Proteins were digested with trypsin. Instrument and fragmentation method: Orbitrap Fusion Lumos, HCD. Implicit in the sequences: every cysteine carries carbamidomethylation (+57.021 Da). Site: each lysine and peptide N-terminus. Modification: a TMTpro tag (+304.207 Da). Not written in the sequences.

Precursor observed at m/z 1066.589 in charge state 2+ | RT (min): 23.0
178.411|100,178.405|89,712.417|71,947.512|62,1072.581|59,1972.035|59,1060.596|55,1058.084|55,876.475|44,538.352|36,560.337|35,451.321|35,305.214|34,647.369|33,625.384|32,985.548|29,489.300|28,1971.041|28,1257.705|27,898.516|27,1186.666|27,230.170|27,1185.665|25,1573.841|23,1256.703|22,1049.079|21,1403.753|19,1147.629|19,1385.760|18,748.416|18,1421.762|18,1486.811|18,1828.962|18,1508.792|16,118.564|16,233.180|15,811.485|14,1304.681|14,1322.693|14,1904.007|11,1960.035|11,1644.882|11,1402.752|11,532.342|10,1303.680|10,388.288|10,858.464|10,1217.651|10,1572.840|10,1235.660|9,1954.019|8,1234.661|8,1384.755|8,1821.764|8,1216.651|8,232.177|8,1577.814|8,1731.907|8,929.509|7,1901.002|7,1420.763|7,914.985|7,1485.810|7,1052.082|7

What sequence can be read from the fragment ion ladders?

Neutral precursor mass: 2131.163 Da, from m/z 1066.589 at charge 2+.

The y series is read from the C-terminus and starts from water plus a proton (19.018):
y1 451.321: +432.303 = K(+304.21)
y2 538.352: +87.031 = S
y3 625.384: +87.032 = S
y4 712.417: +87.033 = S
y5 811.485: +99.068 = V
y6 898.516: +87.031 = S
y7 985.548: +87.032 = S
y8 1072.581: +87.033 = S
y9 1185.665: +113.084 = L/I
y10 1256.703: +71.038 = A
y11 1384.755: +128.052 = Q
y12 1485.810: +101.055 = T
y13 1572.840: +87.030 = S
MH+ minus the last y ion: 559.33 = a gap (residues unknown)

The b ladder begins at 1.007 (a proton) and is read from the N-terminus:
b2 489.300: +488.293 = tentatively P + S, after taking off the terminal +304.21, order unknown
b3 560.337: +71.037 = A
b4 647.369: +87.032 = S
b5 748.416: +101.047 = T
b6 876.475: +128.059 = Q
b7 947.512: +71.037 = A
b8 1060.596: +113.084 = L/I
b9 1147.629: +87.033 = S
b10 1234.661: +87.032 = S
b12 1420.763: +186.102 = tentatively S + V, order unknown

Together the steps give [488.293 Da]ASTQALSSSVSSSK, with each open stretch written as its mass. Mass does not tell L from I, so L stands for either.

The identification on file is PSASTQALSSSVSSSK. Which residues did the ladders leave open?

Gap 488.293 -> [TMTpro]-PS (488.292)
Total: 2131.162 Da calculated, 2131.163 Da from the precursor.

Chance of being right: 0.99
Peaks accounted for: 305.214 cleaved tag | 451.321 y(1) | 489.300 b(2) | 532.342 a(3) | 538.352 y(2) | 560.337 b(3) | 625.384 y(3) | 647.369 b(4) | 712.417 y(4) | 748.416 b(5) | 811.485 y(5) | 858.464 b(6)-H2O | 876.475 b(6) | 898.516 y(6) | 929.509 b(7)-H2O | 947.512 b(7) | 985.548 y(7) | 1058.084 prec-NH3++ | 1060.596 b(8) | 1072.581 y(8) | 1147.629 b(9) | 1185.665 y(9) | 1186.666 y(9) isotope | 1216.651 b(10)-H2O | 1217.651 b(10)-H2O isotope | 1234.661 b(10) | 1235.660 b(10) isotope | 1256.703 y(10) | 1257.705 y(10) isotope | 1303.680 b(11)-H2O | 1304.681 b(11)-H2O isotope | 1384.755 y(11) | 1402.752 b(12)-H2O | 1420.763 b(12) | 1485.810 y(12) | 1572.840 y(13)